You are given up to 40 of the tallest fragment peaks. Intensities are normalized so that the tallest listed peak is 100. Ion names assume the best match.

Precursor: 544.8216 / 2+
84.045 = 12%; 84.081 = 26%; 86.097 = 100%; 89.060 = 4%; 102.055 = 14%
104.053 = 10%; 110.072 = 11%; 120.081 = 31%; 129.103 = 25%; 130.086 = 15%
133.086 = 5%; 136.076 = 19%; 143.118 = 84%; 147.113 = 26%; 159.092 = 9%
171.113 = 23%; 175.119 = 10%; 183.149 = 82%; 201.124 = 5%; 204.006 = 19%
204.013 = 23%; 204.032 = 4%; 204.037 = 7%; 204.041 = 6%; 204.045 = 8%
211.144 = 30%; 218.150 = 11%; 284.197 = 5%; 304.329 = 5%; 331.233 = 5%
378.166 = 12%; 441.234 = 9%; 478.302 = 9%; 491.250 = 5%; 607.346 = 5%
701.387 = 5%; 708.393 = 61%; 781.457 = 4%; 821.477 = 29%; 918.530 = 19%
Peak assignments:
147.113 y1+ +K
218.150 y2+ +A
331.233 y3+ +L
478.302 y4+ +F
607.346 y5+ +E
708.393 y6+ +T
821.477 y7+ +L
918.530 y8+ +P
171.113 b2+ +AV
129.103 y1-H2O+
130.086 y1-NH3+
201.124 y2-NH3+
143.118 a2+
183.149 internal PL-CO
211.144 internal PL
378.166 internal TEF
441.234 internal PLTE
491.250 internal LTEF
701.387 internal PLTEFL
84.045 imm E-H2O
84.081 imm K-NH3
86.097 imm L/I
102.055 imm E
120.081 imm F
Possible peptides:
#1 AVPLTEFLAK - 99%
Elemental formula: C52H85N11O14
Calculated monoisotopic mass: 1087.6277 Da
Precursor error: +0.8 ppm
Matched intensity: 81%
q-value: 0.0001
Measured neutral mass: 1087.629 Da
Order not fixed by the main ion series: A1-V2

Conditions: Proteolysis was carried out with trypsin. The spectra were recorded on Q Exactive.